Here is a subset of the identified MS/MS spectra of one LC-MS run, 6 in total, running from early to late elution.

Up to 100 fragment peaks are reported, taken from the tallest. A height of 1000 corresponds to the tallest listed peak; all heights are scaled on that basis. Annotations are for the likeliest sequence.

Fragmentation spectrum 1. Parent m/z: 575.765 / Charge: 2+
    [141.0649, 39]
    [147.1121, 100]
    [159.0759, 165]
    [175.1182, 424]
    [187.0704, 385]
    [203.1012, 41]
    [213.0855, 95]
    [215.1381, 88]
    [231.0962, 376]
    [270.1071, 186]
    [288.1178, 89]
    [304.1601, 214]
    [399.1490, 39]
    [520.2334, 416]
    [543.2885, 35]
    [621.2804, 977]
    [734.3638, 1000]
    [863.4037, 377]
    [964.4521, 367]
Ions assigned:
ion	m/z
y1	175.1182
y2	304.1601
y4	520.2334
y5	621.2804
y6	734.3638
y7	863.4037
y8	964.4521
b2	187.0704
b3	288.1178
b3-H2O	270.1071
b4-H2O	399.1490
a2	159.0759
ET-CO internal	203.1012
ET-H2O internal	213.0855
LT internal	215.1381
ET internal	231.0962
Assignment: GETELTSEER
Match probability: 99%

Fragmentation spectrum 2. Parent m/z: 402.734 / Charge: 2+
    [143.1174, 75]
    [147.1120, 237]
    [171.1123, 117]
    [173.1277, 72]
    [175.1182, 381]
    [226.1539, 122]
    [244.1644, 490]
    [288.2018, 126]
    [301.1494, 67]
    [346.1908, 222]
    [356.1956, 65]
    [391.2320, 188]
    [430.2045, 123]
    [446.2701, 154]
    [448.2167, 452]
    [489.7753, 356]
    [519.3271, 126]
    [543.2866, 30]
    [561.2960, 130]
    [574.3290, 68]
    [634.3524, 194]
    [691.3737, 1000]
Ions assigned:
ion	m/z
y1	147.1120
y2	244.1644
y3	391.2320
y4	519.3271
y5	634.3524
y6	691.3737
y6++	346.1908
b2	171.1123
b5	561.2960
y2-H2O	226.1539
b5-H2O	543.2866
a2	143.1174
GDK internal	301.1494
GDKF internal	448.2167
Assignment: LGDKFPK
Match probability: 99%

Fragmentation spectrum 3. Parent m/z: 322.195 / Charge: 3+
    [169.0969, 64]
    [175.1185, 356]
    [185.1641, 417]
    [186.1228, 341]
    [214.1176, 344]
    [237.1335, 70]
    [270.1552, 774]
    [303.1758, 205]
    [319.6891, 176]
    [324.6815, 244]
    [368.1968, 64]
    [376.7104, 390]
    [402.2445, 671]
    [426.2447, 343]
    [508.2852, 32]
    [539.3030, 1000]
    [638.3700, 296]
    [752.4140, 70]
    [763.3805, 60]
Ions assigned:
ion	m/z
y1	175.1185
y2	303.1758
y3	402.2445
y4	539.3030
y4++	270.1552
y5	638.3700
y5++	319.6891
y6	752.4140
y6++	376.7104
y7++	426.2447
y6-NH3++	368.1968
a2	185.1641
VN-CO internal	186.1228
VN internal	214.1176
VH internal	237.1335
Assignment: LVNVHVQR
Match probability: 99%

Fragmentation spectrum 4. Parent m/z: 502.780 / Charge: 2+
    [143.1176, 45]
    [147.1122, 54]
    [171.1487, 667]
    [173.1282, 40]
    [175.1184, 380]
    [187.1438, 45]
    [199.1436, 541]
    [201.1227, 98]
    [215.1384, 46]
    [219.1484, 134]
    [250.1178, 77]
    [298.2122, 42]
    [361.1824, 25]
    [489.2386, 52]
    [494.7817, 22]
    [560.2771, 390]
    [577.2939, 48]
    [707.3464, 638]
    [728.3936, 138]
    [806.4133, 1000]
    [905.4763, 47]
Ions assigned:
ion	m/z
y1	175.1184
y3	361.1824
y4	489.2386
y5	560.2771
y6	707.3464
y7	806.4133
y8	905.4763
b2	199.1436
b3	298.2122
a2	171.1487
Assignment: VVVFAQGER
Match probability: 99%

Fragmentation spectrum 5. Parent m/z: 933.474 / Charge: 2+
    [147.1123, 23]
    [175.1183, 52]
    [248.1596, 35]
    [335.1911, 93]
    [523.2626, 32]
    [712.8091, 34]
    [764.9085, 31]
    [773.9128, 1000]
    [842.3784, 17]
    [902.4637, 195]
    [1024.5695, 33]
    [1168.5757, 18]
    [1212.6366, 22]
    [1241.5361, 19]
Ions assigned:
ion	m/z
y1	147.1123
y2	248.1596
y3	335.1911
y10	1024.5695
y15++	773.9128
b8	842.3784
b12	1168.5757
y15-H2O++	764.9085
PRPGD internal	523.2626
Assignment: FGDPRPGDVAGVYTVSTK
Match probability: 90%

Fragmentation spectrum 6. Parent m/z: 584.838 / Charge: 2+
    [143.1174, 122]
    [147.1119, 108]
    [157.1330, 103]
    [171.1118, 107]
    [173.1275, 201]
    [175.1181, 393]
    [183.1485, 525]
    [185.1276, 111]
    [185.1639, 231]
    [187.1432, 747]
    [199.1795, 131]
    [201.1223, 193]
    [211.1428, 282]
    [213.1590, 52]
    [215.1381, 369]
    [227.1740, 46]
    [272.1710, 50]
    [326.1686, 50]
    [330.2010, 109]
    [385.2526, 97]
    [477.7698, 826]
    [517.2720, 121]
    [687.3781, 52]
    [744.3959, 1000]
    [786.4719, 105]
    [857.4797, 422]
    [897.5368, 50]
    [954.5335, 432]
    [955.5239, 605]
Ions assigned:
ion	m/z
y1	175.1181
y5	517.2720
y7	687.3781
y8	744.3959
y9	857.4797
y10	954.5335
y10++	477.7698
b2	215.1381
a2	187.1432
LG-CO internal	143.1174
LG internal	171.1118
PL-CO internal	183.1485
PL internal	211.1428
Assignment: ITPLGGLGEVGR
Match probability: 99%

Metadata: Ancient dental calculus from individuals of the western Eurasian steppe, from the Eneolithic to the Late Bronze Age, was analysed by shotgun palaeoproteomics. The aim was to detect dietary milk proteins and their animal source, and to test whether dairying began at the start of the Early Bronze Age. Each run is one individual's calculus extract. Experimental condition: organism: Homo sapiens; material: dental calculus (ancient). Proteins were proteolysed with trypsin. Instrument = Q Exactive HF.